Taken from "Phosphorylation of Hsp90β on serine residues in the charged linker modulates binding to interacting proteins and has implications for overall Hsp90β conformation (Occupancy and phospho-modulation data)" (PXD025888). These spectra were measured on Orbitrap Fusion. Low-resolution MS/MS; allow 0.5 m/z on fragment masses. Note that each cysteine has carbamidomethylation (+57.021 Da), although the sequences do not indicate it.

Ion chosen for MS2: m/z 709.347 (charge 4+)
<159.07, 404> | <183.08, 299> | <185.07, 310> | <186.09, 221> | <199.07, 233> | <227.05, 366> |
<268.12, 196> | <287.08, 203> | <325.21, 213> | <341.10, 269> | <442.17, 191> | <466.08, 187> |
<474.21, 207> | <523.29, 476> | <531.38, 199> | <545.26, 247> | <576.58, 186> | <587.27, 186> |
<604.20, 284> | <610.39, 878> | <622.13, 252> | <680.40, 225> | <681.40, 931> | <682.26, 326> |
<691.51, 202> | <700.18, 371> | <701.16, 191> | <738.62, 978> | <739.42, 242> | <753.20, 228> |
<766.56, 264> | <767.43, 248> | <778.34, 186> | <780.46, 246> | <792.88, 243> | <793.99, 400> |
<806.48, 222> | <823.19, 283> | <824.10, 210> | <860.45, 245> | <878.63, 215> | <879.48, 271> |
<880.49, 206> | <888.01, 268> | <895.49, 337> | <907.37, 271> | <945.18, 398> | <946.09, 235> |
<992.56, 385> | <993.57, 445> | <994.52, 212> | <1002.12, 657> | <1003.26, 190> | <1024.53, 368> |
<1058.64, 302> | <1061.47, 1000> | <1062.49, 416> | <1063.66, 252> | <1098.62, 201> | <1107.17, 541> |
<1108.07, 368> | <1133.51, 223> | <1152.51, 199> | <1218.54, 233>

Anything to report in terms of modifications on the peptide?
Yes; a heavy SILAC label on K14, a heavy SILAC label on R24 and a heavy SILAC label on K25.

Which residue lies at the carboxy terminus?
K, that is, lysine.

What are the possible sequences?
#1 TGQGDYPLNNELDK[+8.0142]EQEDVASTTR[+10.0083]K[+8.0142], 99%

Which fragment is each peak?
{"523.29": "y_4", "610.39": "y_5", "681.40": "y_6", "780.46": "y_7", "895.49": "y_8", "1024.53": "y_9", "1152.51": "y_10", "888.01": "y_15(2+)", "945.18": "y_16(2+)", "1002.12": "y_17(2+)", "1058.64": "y_18(2+)", "1107.17": "y_19(2+)", "738.62": "y_19(3+)", "792.88": "y_20(3+)", "159.07": "b_2", "287.08": "b_3", "622.13": "b_6", "442.17": "b_5-NH3", "604.20": "b_6-H2O", "682.26": "y_6 isotope"}

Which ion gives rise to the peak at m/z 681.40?
Assignment for m/z 681.40: y_6, i.e. the last 6 residues (ASTTRK), charge 1+.